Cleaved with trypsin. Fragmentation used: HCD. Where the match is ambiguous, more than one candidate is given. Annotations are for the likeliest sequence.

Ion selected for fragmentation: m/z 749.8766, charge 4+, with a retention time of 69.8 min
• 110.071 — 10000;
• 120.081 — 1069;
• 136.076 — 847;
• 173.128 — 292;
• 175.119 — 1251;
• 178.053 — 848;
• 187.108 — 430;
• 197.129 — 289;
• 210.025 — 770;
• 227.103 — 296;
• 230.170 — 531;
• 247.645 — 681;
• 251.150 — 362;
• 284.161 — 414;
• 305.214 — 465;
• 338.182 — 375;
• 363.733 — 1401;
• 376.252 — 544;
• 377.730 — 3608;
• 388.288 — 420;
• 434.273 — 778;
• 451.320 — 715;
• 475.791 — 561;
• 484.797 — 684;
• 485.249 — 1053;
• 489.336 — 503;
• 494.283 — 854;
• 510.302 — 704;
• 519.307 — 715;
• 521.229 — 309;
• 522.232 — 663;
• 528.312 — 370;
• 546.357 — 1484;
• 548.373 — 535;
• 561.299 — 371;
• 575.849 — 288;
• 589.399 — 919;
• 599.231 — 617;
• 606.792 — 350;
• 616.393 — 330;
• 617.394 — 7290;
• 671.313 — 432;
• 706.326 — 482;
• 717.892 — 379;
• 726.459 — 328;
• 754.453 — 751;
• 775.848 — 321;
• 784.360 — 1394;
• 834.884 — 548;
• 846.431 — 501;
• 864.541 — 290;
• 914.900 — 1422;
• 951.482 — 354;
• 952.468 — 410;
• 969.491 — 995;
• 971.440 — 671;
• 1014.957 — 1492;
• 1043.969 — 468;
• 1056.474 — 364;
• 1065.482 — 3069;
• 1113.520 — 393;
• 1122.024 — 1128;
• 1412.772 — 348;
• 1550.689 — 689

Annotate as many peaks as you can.
175.119 → y1
338.182 → y2
494.283 → y3
247.645 → y3++
969.491 → y7
485.249 → y7++
606.792 → y9++
671.313 → y10++
784.360 → y12++
834.884 → y13++
914.900 → y14++
971.440 → y15++
1014.957 → y16++
1065.482 → y17++
1122.024 → y18++
376.252 → b1
489.336 → b2
546.357 → b3
617.394 → b4
754.453 → b5
377.730 → b5++
434.273 → b6++
484.797 → b7++
528.312 → b8++
706.326 → y5-NH3
951.482 → y7-H2O
952.468 → y7-NH3
1550.689 → y12-NH3
775.848 → y12-NH3++
1056.474 → y17-H2O++
1113.520 → y18-NH3++
475.791 → b7-H2O++
519.307 → b8-H2O++
575.849 → b9-H2O++
589.399 → a4
726.459 → a5
227.103 → int(PE)
251.150 → int(HL)
599.231 → int(PEEQD)
110.071 → immonium H
120.081 → immonium F
136.076 → immonium Y
305.214 → cleaved tag

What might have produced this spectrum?
(+304.21)-ALGAHLTSIC(+57.02)TPEEQDFVNDRYR
Chance of being right: 99%

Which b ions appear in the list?
b1, b2, b3, b4, b5, b6, b7 and b8.

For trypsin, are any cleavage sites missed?
Cleavage was missed after R21, for a total of 1.

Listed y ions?
y1, y2, y3, y7, y9, y10, y12, y13, y14, y15, y16, y17 and y18.

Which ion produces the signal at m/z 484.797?
m/z 484.797 corresponds to b7++, i.e. the first 7 residues (ALGAHLT), charge 2+.